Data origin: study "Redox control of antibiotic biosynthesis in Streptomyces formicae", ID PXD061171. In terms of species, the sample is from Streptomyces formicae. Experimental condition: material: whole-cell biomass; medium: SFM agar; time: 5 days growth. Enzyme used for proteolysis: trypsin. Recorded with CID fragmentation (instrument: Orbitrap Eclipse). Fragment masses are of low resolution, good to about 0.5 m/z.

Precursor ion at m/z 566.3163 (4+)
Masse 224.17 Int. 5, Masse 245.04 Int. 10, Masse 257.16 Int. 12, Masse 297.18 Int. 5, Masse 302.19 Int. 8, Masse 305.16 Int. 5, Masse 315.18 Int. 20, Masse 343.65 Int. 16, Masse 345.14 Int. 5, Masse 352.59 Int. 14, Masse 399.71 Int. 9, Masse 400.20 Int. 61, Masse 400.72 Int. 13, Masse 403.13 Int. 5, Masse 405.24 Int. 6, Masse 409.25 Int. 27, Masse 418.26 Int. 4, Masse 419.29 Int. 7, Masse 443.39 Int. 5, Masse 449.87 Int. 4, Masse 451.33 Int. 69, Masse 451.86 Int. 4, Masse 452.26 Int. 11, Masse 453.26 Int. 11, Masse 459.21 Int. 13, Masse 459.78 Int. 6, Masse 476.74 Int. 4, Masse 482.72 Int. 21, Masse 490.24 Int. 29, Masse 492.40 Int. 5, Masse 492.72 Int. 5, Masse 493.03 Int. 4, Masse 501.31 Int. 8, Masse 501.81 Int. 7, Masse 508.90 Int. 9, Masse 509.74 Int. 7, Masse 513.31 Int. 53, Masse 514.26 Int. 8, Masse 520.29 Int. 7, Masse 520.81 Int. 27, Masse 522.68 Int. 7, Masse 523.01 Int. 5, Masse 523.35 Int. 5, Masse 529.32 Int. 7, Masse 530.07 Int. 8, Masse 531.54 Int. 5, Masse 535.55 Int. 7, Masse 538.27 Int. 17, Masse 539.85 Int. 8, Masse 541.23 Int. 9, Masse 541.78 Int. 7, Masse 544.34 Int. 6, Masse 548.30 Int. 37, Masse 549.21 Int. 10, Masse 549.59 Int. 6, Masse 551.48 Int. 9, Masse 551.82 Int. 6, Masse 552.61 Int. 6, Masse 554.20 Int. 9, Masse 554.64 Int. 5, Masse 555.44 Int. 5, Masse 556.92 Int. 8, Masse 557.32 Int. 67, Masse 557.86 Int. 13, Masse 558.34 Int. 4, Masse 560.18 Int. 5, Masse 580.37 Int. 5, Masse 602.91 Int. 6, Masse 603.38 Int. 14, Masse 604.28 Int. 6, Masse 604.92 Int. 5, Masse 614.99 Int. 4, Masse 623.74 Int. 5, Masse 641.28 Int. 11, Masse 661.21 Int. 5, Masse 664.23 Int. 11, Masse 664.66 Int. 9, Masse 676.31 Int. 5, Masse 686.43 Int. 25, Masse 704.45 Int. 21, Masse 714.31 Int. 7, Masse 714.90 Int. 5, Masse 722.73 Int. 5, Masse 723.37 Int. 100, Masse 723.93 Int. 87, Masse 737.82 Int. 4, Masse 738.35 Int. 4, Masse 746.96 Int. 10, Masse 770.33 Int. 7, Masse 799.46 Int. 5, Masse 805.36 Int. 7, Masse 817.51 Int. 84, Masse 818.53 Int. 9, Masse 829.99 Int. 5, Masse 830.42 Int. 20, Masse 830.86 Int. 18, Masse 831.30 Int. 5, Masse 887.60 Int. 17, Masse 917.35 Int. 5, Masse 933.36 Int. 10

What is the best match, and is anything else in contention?
  (tmtpro)-NAITLPSGTSVFEQPAGLR (confidence 99%)

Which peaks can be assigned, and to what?
  257.16 y_5^2+
  345.14 y_3
  419.29 b_1
  459.21 y_8^2+
  490.24 b_2
  508.90 y_9^2+
  513.31 y_5
  514.26 y_5 isotope
  602.91 y_11^2+
  603.38 b_3
  604.28 b_3 isotope
  641.28 y_6
  686.43 b_4-18
  704.45 b_4
  723.37 y_14^2+
  746.96 b_12^2+
  770.33 y_7
  799.46 b_5-18
  817.51 b_5
  818.53 b_5 isotope
  830.42 y_16^2+

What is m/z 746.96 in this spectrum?
The m/z 746.96 peak is b_12^2+, meaning the first 12 residues (NAITLPSGTSVF), charge 2+.

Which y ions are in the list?
y3, y5, y6, y7, y8, y9, y11, y14 and y16.

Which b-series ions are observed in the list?
b1, b2, b3, b4, b5 and b12.